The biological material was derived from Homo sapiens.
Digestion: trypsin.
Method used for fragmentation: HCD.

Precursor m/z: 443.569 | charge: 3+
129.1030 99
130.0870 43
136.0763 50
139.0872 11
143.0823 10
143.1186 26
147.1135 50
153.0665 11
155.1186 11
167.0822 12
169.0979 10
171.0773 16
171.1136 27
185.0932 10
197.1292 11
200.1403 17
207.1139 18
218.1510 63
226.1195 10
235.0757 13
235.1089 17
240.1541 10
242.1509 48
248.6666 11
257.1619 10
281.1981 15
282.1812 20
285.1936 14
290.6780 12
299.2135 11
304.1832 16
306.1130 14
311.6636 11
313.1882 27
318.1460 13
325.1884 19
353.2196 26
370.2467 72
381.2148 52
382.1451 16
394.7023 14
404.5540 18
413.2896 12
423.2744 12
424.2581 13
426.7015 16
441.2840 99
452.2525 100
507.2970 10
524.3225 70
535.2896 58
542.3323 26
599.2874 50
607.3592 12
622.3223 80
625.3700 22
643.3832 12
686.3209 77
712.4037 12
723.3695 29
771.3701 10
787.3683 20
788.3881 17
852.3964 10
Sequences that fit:
1) KGLAATTSM(+15.99)AYAK, probability 0.99
Theoretical neutral mass: 1327.6806 Da | Matched intensity: 82% | Backbone bonds with an ion: 9 of 12 | Organism: Homo sapiens | Measured neutral mass: 1327.685 Da
What each peak is:
129.1030 99 y1-H2O
130.0870 43 y1-NH3
136.0763 50 imm(Y)
139.0872 11 unknown
143.0823 10 int(AA)
143.1186 26 int(GL-CO)
147.1135 50 y1
153.0665 11 unknown
155.1186 11 unknown
167.0822 12 unknown
169.0979 10 b2-NH3
171.0773 16 unknown
171.1136 27 int(GL)
185.0932 10 unknown
197.1292 11 unknown
200.1403 17 y2-H2O
207.1139 18 int(AY-CO)
218.1510 63 y2
226.1195 10 unknown
235.0757 13 int(SM(+15.99))
235.1089 17 int(AY)
240.1541 10 unknown
242.1509 48 int(GLA)
248.6666 11 unknown
257.1619 10 unknown
281.1981 15 b3-H2O
282.1812 20 b3-NH3
285.1936 14 unknown
290.6780 12 unknown
299.2135 11 unknown
304.1832 16 unknown
306.1130 14 int(SM(+15.99)A)
311.6636 11 unknown
313.1882 27 b7-H2O^2
318.1460 13 unknown
325.1884 19 unknown
353.2196 26 b4-NH3
370.2467 72 b4
381.2148 52 y3
382.1451 16 int(M(+15.99)AY)
394.7023 14 unknown
404.5540 18 unknown
413.2896 12 a5
423.2744 12 b5-H2O
424.2581 13 b5-NH3
426.7015 16 unknown
441.2840 99 b5
452.2525 100 y4
507.2970 10 unknown
524.3225 70 b6-H2O
535.2896 58 y5-CH4SO
542.3323 26 b6
599.2874 50 y5
607.3592 12 unknown
622.3223 80 y6-CH4SO
625.3700 22 b7-H2O
643.3832 12 b7
686.3209 77 y6
712.4037 12 b8-H2O
723.3695 29 y7-CH4SO
771.3701 10 unknown
787.3683 20 y7
788.3881 17 unknown
852.3964 10 unknown